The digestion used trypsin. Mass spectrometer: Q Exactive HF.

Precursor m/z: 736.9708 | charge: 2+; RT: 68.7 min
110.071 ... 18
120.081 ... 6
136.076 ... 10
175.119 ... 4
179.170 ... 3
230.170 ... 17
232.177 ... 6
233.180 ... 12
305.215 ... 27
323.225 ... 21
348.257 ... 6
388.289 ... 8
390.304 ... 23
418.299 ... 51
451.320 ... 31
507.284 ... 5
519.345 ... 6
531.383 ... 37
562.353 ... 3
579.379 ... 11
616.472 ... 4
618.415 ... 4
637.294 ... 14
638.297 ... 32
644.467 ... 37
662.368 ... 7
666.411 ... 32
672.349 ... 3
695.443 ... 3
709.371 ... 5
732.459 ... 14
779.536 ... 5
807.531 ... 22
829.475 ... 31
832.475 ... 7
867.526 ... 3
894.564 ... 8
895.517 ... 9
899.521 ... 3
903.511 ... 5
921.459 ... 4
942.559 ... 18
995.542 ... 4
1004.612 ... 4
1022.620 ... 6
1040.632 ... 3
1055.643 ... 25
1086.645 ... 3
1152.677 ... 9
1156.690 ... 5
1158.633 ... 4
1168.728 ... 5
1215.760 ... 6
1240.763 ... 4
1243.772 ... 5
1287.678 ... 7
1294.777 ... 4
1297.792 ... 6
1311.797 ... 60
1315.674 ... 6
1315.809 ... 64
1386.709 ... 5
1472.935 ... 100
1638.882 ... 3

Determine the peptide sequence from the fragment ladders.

The precursor m/z of 736.9708 at charge 2+ translates to a neutral mass of 1471.927 Da.

y ions: C-terminus first, starting mass water plus a proton (19.018):
y1 451.320: +432.302 = K(+304.21)
y2 579.379: +128.059 = Q
y3 666.411: +87.032 = S
y4 829.475: +163.064 = Y
y5 942.559: +113.084 = L/I
y6 1055.643: +113.084 = L/I
From the final y ion to the full peptide (MH+): 417.29 = L/I with the terminal +304.21

b-ion ladder, read starting at the N-terminus, from a single proton (1.007):
b1 418.299: +417.292 = L/I with the terminal +304.21
b2 531.383: +113.084 = L/I
b3 644.467: +113.084 = L/I
b4 807.531: +163.064 = Y
b5 894.564: +87.033 = S
b6 1022.620: +128.056 = Q
From the last b ion to the whole peptide (MH+, less water): 432.30 = K(+304.21)

The matching peptide is (tmtpro)-ILLYSQK(tmtpro); 1471.926 Da is its calculated mass. These steps cannot tell L from I.

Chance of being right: 0.99
Peaks accounted for:
136.076: imm(Y)
305.215: tag ion
390.304: a1
418.299: b1
451.320: y1
531.383: b2
562.353: y2-NH3
579.379: y2
616.472: a3
644.467: b3
666.411: y3
779.536: a4
807.531: b4
829.475: y4
894.564: b5
942.559: y5
1004.612: b6-H2O
1022.620: b6
1055.643: y6
1472.935: prec